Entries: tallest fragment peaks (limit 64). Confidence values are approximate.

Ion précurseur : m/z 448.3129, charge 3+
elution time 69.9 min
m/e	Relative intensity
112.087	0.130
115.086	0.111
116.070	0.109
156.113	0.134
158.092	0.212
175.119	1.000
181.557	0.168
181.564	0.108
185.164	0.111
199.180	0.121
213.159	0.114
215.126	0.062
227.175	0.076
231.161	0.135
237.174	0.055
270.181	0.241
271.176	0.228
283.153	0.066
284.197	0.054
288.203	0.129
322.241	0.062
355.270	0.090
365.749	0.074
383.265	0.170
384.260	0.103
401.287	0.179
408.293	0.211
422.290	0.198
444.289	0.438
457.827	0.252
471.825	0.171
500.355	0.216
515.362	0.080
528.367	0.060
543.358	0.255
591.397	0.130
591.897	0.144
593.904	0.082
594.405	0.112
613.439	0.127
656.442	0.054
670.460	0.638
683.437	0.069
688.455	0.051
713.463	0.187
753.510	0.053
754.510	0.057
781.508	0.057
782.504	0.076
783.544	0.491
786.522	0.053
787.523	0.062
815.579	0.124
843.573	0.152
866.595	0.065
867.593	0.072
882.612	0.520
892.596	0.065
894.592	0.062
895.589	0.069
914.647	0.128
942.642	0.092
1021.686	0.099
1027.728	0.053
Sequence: [TMTpro]-RVLGLVLLR (almost certain)
PTMs: a TMTpro tag on the N-terminus | Formula: C56[13C]7H116N16[15N]2O13 | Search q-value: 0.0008 | Measured neutral mass: 1341.917 Da | Residues the ladder does not order: none
Assigned peaks: 175.119 is y1 | 288.203 is y2 | 401.287 is y3 | 500.355 is y4 | 613.439 is y5 | 670.460 is y6 | 783.544 is y7 | 882.612 is y8 | 231.161 is b1++ | 365.749 is b4++ | 843.573 is b5 | 422.290 is b5++ | 942.642 is b6 | 471.825 is b6++ | 528.367 is b7++ | 158.092 is y1-NH3 | 271.176 is y2-NH3 | 384.260 is y3-NH3 | 543.358 is b2-NH3 | 656.442 is b3-NH3 | 713.463 is b4-NH3 | 815.579 is a5 | 914.647 is a6 | 185.164 is internal-VL-CO | 199.180 is internal-LL-CO | 213.159 is internal-VL | 227.175 is internal-LL | 270.181 is internal-VLG | 284.197 is internal-LGL | 383.265 is internal-VLGL | 112.087 is Imm-R-NH3

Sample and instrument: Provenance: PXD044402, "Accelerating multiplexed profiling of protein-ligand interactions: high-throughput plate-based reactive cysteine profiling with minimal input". Derived from Homo sapiens. Sample conditions: strain: HEK293T; material: cell lysate; extract: DBIA-labelled cysteine peptides, streptavidin enrichment. The peptides come from proteins digested with trypsin. Fragmentation: HCD; instrument: Orbitrap Eclipse.